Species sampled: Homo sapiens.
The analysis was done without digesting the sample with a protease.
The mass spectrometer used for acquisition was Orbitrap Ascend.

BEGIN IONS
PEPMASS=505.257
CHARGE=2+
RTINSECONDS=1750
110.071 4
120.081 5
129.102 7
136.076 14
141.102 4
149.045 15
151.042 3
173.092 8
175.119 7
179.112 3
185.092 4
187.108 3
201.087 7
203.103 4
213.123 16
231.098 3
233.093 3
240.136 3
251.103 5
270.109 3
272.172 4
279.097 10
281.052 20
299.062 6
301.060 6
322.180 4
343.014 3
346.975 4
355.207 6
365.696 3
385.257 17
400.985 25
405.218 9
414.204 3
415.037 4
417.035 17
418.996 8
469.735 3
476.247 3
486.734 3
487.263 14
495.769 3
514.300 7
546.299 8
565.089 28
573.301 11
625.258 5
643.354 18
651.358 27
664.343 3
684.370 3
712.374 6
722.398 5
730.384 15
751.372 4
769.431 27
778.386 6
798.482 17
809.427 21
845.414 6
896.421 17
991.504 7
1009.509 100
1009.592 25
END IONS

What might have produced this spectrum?
* AESAHEPRL	firm, 99%

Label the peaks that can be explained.
1009.509 -> prec | 651.358 -> y5 | 809.427 -> y7 | 385.257 -> y3 | 405.218 -> y7^2+ | 173.092 -> a2 | 201.087 -> b2 | 514.300 -> y4 | 625.258 -> b6 | 722.398 -> y6 | 110.071 -> imm(H) | 270.109 -> b3-18 | 469.735 -> y8^2+
Likely also present: YDSPSVNAR [z=2] - 175.119 -> y1 | 279.097 -> b2 | 546.299 -> y5 | 643.354 -> y6 | 730.384 -> y7 | 845.414 -> y8